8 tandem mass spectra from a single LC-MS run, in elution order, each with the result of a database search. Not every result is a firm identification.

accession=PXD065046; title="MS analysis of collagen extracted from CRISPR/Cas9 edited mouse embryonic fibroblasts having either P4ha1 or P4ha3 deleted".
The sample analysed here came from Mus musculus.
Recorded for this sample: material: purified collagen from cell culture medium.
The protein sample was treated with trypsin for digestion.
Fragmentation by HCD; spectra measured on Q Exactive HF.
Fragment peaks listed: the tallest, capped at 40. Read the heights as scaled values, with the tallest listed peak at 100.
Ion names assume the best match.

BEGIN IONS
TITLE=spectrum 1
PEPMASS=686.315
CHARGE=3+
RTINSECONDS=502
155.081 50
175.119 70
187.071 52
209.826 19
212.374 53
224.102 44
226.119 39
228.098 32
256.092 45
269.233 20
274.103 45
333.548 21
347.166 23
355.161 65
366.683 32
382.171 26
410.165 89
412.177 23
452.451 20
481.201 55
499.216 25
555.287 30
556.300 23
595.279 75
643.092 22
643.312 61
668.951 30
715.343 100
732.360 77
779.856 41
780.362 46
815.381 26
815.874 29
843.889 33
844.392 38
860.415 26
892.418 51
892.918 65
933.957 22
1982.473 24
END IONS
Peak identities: -
Best match: no peptide assigned

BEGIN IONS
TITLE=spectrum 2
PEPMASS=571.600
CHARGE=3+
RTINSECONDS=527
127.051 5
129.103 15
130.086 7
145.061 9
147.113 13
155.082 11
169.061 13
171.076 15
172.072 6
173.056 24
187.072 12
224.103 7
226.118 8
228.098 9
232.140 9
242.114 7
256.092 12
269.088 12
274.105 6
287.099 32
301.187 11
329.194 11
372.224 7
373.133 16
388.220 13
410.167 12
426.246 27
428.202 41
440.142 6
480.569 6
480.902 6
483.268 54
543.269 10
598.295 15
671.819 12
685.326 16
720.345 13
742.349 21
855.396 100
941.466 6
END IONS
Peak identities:
- 129.103: y1-18
- 130.086: y1-17
- 147.113: y1
- 169.061: b2-18
- 187.072: b2
- 224.103: int. GSP-18
- 226.118: int. PGA
- 242.114: int. GSP
- 256.092: b3-18
- 274.105: b3
- 388.220: y4
- 410.167: b5-18
- 480.569: y16^3+
- 480.902: y16^3+ 13C
- 543.269: y12^2+
- 671.819: y15^2+
- 720.345: y16^2+
- 941.466: y10
Best match: EGSPGAEGSPGRDGAP(+15.99)GAK (prob. 25%); or EGSPGAEGSP(+15.99)GRDGAPGAK (prob. 10%)

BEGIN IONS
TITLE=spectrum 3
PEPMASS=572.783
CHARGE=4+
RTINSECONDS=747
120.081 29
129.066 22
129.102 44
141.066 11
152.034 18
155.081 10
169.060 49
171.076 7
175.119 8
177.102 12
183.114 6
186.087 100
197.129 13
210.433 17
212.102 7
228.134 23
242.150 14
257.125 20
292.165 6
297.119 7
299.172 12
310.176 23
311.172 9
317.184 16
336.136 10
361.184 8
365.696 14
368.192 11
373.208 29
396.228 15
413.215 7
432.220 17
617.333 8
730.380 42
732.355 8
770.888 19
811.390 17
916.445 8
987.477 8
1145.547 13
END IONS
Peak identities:
- 120.081: imm(F)
- 129.066: int. AG
- 155.081: int. GP
- 169.060: b2-17
- 171.076: int. P(+15.99)G
- 175.119: y1
- 186.087: b2
- 228.134: int. AGV
- 257.125: b3
- 297.119: b4-17
- 299.172: int. P(+15.99)GK
- 336.136: int. MGF
- 361.184: y3
- 365.696: y7^2+
- 396.228: int. P(+15.99)GPK
- 413.215: b5
- 432.220: y4
- 617.333: y6
- 730.380: y7
- 770.888: y16^2+
- 916.445: y9
- 987.477: y10
- 1145.547: y12
Best match: GQAGVMGFP(+15.99)GPKGTAGEP(+15.99)GKAGER (prob. 70%)

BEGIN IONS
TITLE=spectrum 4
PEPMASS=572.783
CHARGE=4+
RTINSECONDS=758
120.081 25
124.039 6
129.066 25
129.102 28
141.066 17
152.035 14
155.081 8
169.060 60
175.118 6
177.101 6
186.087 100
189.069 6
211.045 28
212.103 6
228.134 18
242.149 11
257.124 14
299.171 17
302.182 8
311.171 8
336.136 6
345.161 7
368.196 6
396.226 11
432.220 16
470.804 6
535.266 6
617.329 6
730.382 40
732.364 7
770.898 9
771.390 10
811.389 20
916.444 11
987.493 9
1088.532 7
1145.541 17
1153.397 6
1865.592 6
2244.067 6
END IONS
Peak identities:
- 120.081: imm(F)
- 129.066: int. AG
- 155.081: int. GP
- 169.060: b2-17
- 175.118: y1
- 186.087: b2
- 189.069: int. MG
- 228.134: int. AGV
- 257.124: b3
- 299.171: int. P(+15.99)GK
- 336.136: int. MGF
- 345.161: int. GVMG
- 396.226: int. P(+15.99)GPK
- 432.220: y4
- 617.329: y6
- 730.382: y7
- 770.898: y16^2+
- 771.390: y16^2+ 13C
- 916.444: y9
- 987.493: y10
- 1088.532: y11
- 1145.541: y12
Best match: GQAGVMGFP(+15.99)GPKGTAGEP(+15.99)GKAGER (prob. 35%)

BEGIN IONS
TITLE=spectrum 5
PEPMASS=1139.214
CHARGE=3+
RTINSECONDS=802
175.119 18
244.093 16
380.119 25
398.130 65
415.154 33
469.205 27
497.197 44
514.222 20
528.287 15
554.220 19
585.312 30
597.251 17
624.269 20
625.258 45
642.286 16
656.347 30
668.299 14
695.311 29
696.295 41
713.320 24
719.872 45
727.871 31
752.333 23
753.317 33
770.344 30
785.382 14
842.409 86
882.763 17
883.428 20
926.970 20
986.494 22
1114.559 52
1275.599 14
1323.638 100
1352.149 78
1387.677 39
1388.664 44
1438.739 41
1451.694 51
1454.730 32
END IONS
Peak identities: -
Best match: unassigned

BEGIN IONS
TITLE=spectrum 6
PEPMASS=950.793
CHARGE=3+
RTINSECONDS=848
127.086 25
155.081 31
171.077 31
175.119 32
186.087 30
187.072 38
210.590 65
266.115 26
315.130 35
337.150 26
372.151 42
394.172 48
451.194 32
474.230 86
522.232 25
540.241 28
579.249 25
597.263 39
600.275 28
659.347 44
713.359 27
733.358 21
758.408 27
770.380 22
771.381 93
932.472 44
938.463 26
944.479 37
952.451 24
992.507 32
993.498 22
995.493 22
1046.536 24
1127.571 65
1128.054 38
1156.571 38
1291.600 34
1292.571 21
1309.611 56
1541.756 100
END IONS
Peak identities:
- 127.086: int. GP-28
- 155.081: int. GP
- 171.077: int. P(+15.99)G
- 175.119: y1
- 186.087: int. QG
- 187.072: b2
- 315.130: b3
- 372.151: b4
- 451.194: b5-18
- 474.230: y4
- 522.232: b6-18
- 540.241: b6
- 579.249: b7-18
- 597.263: b7
- 600.275: int. PP(+15.99)GFQG
- 659.347: y6
- 771.381: y16^2+
- 944.479: y9
- 1291.600: b14-18
- 1309.611: b14
- 1541.756: y16
Best match: GEQGPAGPP(+15.99)GFQGLPGPSGTTGEVGKP(+15.99)GER (prob. 35%)

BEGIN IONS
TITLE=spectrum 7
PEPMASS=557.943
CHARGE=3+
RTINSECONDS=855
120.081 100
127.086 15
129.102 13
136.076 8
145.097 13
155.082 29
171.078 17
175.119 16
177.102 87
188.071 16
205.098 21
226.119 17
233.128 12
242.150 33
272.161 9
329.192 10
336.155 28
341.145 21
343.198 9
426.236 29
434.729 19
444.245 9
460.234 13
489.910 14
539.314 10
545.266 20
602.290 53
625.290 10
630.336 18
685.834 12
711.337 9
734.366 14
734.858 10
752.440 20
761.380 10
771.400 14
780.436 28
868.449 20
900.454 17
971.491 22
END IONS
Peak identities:
- 120.081: imm(F)
- 127.086: int. PG-28
- 155.082: int. PG
- 171.078: int. GP(+15.99)
- 175.119: y1
- 177.102: a2
- 205.098: b2
- 226.119: int. PGA
- 242.150: int. P(+15.99)K
- 341.145: int. PGAD
- 489.910: y16^3+
- 545.266: y5
- 602.290: y6
- 685.834: y15^2+
- 734.366: y16^2+
- 734.858: y16^2+ 13C
- 900.454: y9
- 971.491: y10
Best match: GFPGADGVAGP(+15.99)KGPSGER (prob. 40%)

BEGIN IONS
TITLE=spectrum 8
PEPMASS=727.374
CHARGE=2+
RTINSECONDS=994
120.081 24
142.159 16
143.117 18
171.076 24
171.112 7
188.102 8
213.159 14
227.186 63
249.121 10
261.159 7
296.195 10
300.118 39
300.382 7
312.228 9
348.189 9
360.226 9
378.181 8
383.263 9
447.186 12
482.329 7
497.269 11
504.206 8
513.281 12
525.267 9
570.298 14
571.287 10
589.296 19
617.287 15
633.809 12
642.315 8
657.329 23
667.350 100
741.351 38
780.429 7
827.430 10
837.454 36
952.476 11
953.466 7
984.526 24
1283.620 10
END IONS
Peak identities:
- 120.081: imm(F)
- 143.117: a2
- 171.076: int. P(+15.99)G
- 171.112: b2
- 300.118: int. P(+15.99)GE
- 447.186: int. P(+15.99)GEF
- 504.206: int. P(+15.99)GEFG
- 513.281: y5
- 570.298: y6
- 589.296: a6
- 617.287: b6
- 633.809: y13-17^2+
- 642.315: y13^2+
- 667.350: y7
- 780.429: y8
- 837.454: y9
- 984.526: y10
- 1283.620: y13
Best match: GLP(+15.99)GEFGLPGPAGP(+15.99)R (prob. 30%); or GLP(+15.99)GEFGLPGP(+15.99)AGPR (prob. 30%); or GLP(+15.99)GEFGLP(+15.99)GPAGPR (prob. 10%)